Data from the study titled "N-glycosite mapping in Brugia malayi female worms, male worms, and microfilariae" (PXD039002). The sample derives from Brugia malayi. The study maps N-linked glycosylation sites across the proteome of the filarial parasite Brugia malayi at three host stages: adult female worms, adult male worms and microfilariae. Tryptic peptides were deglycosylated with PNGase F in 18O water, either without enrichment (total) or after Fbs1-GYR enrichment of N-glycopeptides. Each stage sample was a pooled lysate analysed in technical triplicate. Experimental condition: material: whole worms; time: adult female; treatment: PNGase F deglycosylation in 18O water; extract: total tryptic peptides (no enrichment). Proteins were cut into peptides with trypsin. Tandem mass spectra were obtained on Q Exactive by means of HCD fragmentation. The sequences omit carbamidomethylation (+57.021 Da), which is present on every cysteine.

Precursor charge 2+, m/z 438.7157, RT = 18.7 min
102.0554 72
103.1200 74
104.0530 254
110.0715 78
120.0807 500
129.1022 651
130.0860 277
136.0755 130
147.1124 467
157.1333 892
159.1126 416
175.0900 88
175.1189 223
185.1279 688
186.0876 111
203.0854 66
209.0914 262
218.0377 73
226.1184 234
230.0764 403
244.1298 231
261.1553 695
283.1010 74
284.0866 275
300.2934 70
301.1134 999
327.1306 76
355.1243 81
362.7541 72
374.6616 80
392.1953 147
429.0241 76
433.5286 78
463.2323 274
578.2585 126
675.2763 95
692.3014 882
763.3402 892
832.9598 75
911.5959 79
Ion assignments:
ion	m/z
y1	147.11
y2	261.16
y3	392.20
y4	463.23
y5	578.26
y6	692.30
y7	763.34
b2	185.13
y1-H2O	129.10
y1-NH3	130.09
y2-NH3	244.13
y6-NH3	675.28
a2	157.13
AM-CO internal	175.09
AN internal	186.09
AM internal	203.09
ND internal	230.08
AND internal	301.11
imm(M)	104.05
Best match: IANDAMNK - very strong, 99%
Modified residues: none | Elemental formula: C35H61N11O13S | Share of listed intensity explained: 73% | Bond coverage: 7 of 7 | Measured neutral mass: 875.417 Da | Stretches of unproven order: none